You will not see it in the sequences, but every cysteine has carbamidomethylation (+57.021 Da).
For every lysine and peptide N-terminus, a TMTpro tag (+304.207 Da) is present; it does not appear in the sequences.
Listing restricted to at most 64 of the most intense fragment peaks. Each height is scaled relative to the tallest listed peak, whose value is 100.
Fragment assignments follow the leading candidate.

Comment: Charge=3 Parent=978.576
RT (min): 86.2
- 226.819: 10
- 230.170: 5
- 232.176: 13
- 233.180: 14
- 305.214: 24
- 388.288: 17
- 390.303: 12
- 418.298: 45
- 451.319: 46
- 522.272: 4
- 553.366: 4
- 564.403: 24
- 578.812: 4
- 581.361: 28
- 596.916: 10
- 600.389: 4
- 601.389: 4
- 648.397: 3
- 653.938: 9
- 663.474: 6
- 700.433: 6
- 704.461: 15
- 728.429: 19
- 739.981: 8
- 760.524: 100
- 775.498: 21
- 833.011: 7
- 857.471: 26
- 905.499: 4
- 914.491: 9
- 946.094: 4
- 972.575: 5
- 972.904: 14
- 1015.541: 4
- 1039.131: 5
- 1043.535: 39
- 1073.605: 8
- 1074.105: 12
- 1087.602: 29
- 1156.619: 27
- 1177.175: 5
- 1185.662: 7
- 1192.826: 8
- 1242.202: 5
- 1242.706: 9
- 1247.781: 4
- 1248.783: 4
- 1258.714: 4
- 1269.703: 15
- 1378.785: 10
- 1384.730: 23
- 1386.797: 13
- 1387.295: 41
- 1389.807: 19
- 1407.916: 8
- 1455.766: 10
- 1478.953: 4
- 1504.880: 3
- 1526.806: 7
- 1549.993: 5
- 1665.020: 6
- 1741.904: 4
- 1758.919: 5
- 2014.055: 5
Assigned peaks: 451.319 is y1 +K, 564.403 is y2 +I, 663.474 is y3 +V, 760.524 is y4 +P, 1192.826 is y5 +K, 596.916 is y5^2, 653.938 is y6^2 +N, 1407.916 is y7 +T, 704.461 is y7^2, 1478.953 is y8 +A, 739.981 is y8^2, 1549.993 is y9 +A, 775.498 is y9^2, 1665.020 is y10 +D, 833.011 is y10^2, 946.094 is y12^2 +LI, 1039.131 is y14^2 +GE, 1177.175 is y16^2 +FE, 1258.714 is y17^2 +Y, 418.298 is b1 +L, 581.361 is b2 +Y, 728.429 is b3 +F, 857.471 is b4 +E, 914.491 is b5 +G, 1043.535 is b6 +E, 1156.619 is b7 +L, 1269.703 is b8 +I, 1384.730 is b9 +D, 1455.766 is b10 +A, 1526.806 is b11 +A, 1741.904 is b13 +TN, 1087.602 is b14^2 +K, 1185.662 is b16^2 +PV, 1242.202 is b17^2 +I, 390.303 is a1, 553.366 is a2, 700.433 is a3, 1015.541 is a6, 972.575 is prec-H2O^3, 972.904 is prec-NH3^3, 648.397 is TNK internal, 305.214 is cleaved tag, 1242.706 is b17^2 13C
Shortlist:
1) LYFEGELIDAATNKPVIK - 99%
Modifications: only the fixed ones | Calculated mass: 2932.7095 Da | Matched intensity: 77% | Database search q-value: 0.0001 | Order taken from the database: none

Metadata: The proteins were cleaved with trypsin. Recorded on Orbitrap Fusion Lumos.